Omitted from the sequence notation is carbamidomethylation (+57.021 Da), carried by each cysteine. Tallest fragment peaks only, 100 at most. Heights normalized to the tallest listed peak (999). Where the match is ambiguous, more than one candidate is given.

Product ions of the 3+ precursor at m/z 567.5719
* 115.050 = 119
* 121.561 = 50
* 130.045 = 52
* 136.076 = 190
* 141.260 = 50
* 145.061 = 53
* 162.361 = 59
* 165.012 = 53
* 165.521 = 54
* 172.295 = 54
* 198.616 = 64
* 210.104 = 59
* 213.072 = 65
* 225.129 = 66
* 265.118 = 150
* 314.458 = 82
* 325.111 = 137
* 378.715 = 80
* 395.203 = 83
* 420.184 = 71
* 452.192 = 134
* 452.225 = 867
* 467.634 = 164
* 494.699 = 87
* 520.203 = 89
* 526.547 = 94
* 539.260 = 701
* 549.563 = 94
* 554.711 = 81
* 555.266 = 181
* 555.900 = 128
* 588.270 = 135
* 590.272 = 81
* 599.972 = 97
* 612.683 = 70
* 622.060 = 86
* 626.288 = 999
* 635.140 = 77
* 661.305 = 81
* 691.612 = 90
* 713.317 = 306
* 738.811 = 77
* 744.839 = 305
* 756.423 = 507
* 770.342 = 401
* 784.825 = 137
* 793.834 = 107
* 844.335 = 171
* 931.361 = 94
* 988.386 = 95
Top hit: GGGGGGHGSYGSGSSSGGYR (prob. 0.90)
PTMs: none; Intensity explained: 55%; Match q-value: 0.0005; Observed mass: 1699.694 Da; Order not fixed by the main ion series: G3-G11, G18-R20
Annotation: y6 626.288, y4 452.225, y5 539.260, y8 770.342, y7 713.317, imm(Y) 136.076, b11 844.335, y18-18^2+ 784.825, b2 115.050, y18^2+ 793.834, b13 988.386, b12 931.361, b13^2+ 494.699, y3 395.203, y9-18^2+ 420.184, int. GS 145.061

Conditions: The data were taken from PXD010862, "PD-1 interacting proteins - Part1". Source species: Mus musculus. Recorded for this sample: material: CD4+ effector T cells; extract: Strep-Tactin affinity purification of PD-1 complexes. Proteolysis: trypsin. Spectra from Orbitrap Fusion Lumos. Multiply charged fragments may be listed at their singly charged m/z, since the data were charge-deconvoluted.